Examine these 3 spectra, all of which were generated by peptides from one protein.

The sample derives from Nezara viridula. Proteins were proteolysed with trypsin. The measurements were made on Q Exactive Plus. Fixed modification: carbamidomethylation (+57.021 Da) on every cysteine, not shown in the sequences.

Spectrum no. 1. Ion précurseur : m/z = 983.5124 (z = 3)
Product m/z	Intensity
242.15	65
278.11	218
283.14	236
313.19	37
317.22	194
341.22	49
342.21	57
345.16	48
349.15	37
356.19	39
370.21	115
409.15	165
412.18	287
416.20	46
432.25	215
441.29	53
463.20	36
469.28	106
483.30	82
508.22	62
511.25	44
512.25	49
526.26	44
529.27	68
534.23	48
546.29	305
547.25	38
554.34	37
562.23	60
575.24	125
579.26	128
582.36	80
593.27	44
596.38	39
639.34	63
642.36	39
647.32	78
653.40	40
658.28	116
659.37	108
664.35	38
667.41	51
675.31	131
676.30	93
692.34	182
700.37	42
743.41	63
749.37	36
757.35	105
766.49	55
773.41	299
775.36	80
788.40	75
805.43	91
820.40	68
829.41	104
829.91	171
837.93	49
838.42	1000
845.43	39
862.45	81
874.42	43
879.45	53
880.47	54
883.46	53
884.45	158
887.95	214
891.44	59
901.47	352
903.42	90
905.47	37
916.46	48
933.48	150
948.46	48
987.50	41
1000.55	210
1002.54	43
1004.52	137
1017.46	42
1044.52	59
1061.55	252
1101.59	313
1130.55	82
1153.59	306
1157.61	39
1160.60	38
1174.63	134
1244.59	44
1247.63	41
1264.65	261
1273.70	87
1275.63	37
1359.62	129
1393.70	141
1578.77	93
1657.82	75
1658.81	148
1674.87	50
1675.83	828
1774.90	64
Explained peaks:
317.22 y3 +GIK
432.25 y4 +N(deam)
546.29 y5 +N
659.37 y6 +I
773.41 y7 +N
901.47 y8 +Q
1000.55 y9 +V
1101.59 y10 +T
1264.65 y11 +Y
1393.70 y12 +E
1578.77 y14 +GQ
1675.83 y15 +P
838.42 y15++
1774.90 y16 +V
887.95 y16++
278.11 b2 +YN
409.15 b3 +M
508.22 b4 +V
579.26 b5 +A
692.34 b6 +I
805.43 b7 +L
862.45 b8 +G
933.48 b9 +A
1004.52 b10 +A
1061.55 b11 +G
1174.63 b12 +I
1273.70 b13 +V
884.45 y8-NH3
1247.63 y11-NH3
1657.82 y15-H2O
1658.81 y15-NH3
829.41 y15-H2O++
829.91 y15-NH3++
879.45 y16-NH3++
562.23 b5-NH3
675.31 b6-NH3
788.40 b7-NH3
845.43 b8-NH3
916.46 b9-NH3
987.50 b10-NH3
1044.52 b11-NH3
1157.61 b12-NH3
664.35 a6
242.15 internal-LGA
283.14 internal-PGQ
313.19 internal-LGAA
341.22 internal-AGIV
345.16 internal-NMV
356.19 internal-QNI
412.18 internal-PGQE
416.20 internal-NMVA
575.24 internal-PGQEY
Putative IDs:
1) YNMVAILGAAGIVPGQEYTVQNINN(deam)GIK (98%)

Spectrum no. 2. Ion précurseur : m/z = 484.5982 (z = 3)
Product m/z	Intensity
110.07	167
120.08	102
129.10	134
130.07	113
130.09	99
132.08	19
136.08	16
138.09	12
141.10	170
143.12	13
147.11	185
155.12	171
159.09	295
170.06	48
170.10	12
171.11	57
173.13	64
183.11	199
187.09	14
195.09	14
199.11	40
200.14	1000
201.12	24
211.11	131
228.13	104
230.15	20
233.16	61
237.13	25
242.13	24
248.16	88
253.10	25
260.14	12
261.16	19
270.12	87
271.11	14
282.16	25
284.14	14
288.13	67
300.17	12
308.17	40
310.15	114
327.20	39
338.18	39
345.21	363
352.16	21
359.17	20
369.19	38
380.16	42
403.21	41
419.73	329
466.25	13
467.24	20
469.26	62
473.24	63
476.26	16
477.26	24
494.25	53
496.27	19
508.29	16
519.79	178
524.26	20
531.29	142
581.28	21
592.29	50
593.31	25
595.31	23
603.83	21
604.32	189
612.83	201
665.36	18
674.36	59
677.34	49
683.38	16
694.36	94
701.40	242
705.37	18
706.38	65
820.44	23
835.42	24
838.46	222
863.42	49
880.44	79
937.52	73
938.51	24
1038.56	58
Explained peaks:
147.11 y1 +K
248.16 y2 +T
345.21 y3 +P
531.29 y4 +W
701.40 y6 +GI
838.46 y7 +H
419.73 y7++
937.52 y8 +V
469.26 y8++
1038.56 y9 +T
519.79 y9++
612.83 y10++ +W
228.13 b2 +NI
129.10 y1-H2O
130.09 y1-NH3
230.15 y2-H2O
327.20 y3-H2O
683.38 y6-H2O
603.83 y10-H2O++
604.32 y10-NH3++
211.11 b2-NH3
200.14 a2
143.12 internal-GI-CO
171.11 internal-GI
173.13 internal-TV-CO
183.11 internal-TV-H2O
195.09 internal-HG
199.11 internal-PT
201.12 internal-TV
237.13 internal-VH
260.14 internal-WT-CO
270.12 internal-WT-H2O
284.14 internal-WP
288.13 internal-WT
300.17 internal-IW
308.17 internal-HGI
338.18 internal-TVH
494.25 internal-HGIW
524.26 internal-WTVH
110.07 imm(H)
159.09 imm(W)
Putative IDs:
1) NIWTVHGIWPTK (99%)

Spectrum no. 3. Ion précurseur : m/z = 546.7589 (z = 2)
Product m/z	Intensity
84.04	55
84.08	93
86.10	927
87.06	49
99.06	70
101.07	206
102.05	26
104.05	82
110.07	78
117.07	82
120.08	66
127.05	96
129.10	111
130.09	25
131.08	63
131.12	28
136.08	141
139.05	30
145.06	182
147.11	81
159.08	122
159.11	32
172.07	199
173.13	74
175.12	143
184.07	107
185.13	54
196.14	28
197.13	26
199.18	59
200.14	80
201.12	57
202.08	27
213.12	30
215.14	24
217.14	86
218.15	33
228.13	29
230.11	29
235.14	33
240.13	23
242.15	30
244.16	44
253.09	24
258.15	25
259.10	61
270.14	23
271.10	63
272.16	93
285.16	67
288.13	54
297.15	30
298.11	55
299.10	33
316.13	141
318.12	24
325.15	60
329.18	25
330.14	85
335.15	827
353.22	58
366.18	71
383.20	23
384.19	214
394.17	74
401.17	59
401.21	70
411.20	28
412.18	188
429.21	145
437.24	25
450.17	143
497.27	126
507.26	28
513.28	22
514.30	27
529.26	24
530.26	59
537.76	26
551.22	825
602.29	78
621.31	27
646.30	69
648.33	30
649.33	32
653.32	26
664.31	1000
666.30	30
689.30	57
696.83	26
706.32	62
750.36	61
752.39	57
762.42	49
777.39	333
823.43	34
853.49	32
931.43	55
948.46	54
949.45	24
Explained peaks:
175.12 y1 +R
335.15 y2 +C
450.17 y3 +N(deam)
551.22 y4 +T
664.31 y5 +L
777.39 y6 +L
948.46 y8 +GN
145.06 b2 +GS
202.08 b3 +G
316.13 b4 +N
429.21 b5 +L
318.12 y2-NH3
646.30 y5-H2O
931.43 y8-NH3
127.05 b2-H2O
184.07 b3-H2O
298.11 b4-H2O
299.10 b4-NH3
411.20 b5-H2O
412.18 b5-NH3
117.07 a2
288.13 a4
401.21 a5
537.76 precursor-H2O++
172.07 internal-GN
197.13 internal-LT-H2O
200.14 internal-NL-CO
215.14 internal-LT
228.13 internal-NL
259.10 internal-SGN
285.16 internal-GNL
86.10 imm(L/I)
87.06 imm(N)
Putative IDs:
1) GSGNLLTN(deam)CR (99%)

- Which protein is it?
  Uncharacterized protein (NEZAVI_LOCUS14726, A0A9P0MYA5).

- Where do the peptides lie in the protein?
  NIWTVHGIWPTK (59-70), YNMVAILGAAGIVPGQEYTVQNINNGIK (148-175), GSGNLLTNCR (220-229).

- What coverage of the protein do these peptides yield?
  The sequence coverage is 50 of 239 residues, equal to 21%.